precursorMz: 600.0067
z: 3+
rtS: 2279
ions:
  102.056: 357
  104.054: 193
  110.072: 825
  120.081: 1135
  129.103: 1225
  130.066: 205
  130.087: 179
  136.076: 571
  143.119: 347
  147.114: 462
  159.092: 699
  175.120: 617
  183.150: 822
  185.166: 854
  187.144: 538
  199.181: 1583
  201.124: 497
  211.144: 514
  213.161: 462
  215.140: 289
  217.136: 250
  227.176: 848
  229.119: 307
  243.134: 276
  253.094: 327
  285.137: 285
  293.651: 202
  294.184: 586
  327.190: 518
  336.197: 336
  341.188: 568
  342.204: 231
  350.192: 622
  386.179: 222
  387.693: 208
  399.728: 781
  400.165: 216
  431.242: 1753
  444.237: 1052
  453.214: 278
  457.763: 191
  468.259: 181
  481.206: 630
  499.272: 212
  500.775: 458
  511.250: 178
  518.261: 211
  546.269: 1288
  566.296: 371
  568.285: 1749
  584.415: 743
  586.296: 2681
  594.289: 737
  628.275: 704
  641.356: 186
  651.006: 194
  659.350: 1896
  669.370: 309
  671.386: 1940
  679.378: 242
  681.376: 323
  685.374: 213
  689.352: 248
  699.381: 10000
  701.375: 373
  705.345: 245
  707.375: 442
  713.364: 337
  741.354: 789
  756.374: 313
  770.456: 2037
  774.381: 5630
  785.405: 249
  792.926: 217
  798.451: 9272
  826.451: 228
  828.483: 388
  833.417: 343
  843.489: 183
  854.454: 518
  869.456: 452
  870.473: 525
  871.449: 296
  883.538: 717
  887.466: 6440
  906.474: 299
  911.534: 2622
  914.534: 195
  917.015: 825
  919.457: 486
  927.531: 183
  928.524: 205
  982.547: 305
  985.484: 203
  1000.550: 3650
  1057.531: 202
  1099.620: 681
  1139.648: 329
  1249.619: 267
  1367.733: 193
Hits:
1. GRGDLSLVILDIDHFK, 0.99
Modifications: none
Molecular formula: C81H132N22O24
Precursor error: +11.0 ppm
Intensity explained: 78%
Bond coverage: 12 of 15
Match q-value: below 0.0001
Source protein: diguanylate cyclase (DVU_1862, Q72AX8)
Neutral mass: 1796.998 Da
Peak annotations:
- y1, 147.114
- y2, 294.184
- y3, 431.242
- y4, 546.269
- y5, 659.350
- y6, 774.381
- y6 2+, 387.693
- y7, 887.466
- y7 2+, 444.237
- y8, 1000.550
- y8 2+, 500.775
- y9, 1099.620
- b4, 386.179
- b5, 499.272
- b6, 586.296
- b6 2+, 293.651
- b7, 699.381
- b7 2+, 350.192
- b8, 798.451
- b8 2+, 399.728
- b9, 911.534
- b11, 1139.648
- b15 2+, 826.451
- y1-H2O, 129.103
- y1-NH3, 130.087
- y6-H2O, 756.374
- y7-H2O, 869.456
- y8-H2O, 982.547
- b6-H2O, 568.285
- b6-NH3 2+, 285.137
- b7-H2O, 681.376
- b7-H2O 2+, 341.188
- a7, 671.386
- a8, 770.456
- a9, 883.538
- internal LV-CO, 185.166
- internal IL-CO, 199.181
- internal LS, 201.124
- internal LV, 213.161
- internal IL, 227.176
- internal DL, 229.119
- internal DH, 253.094
- internal ILD, 342.204
- internal DHF, 400.165
- internal DIDH, 481.206
- imm. H, 110.072
- imm. F, 120.081

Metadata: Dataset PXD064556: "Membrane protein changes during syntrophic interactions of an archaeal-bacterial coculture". Species in the dataset: Nitratidesulfovibrio vulgaris str. Hildenborough and Methanococcus maripaludis S2. Recorded for this sample: material: whole cells; medium: CCMA medium, anaerobic, 37 °C; time: stationary phase. Digestion: trypsin. Tandem mass spectra were obtained on Orbitrap Exploris 480 by means of HCD fragmentation.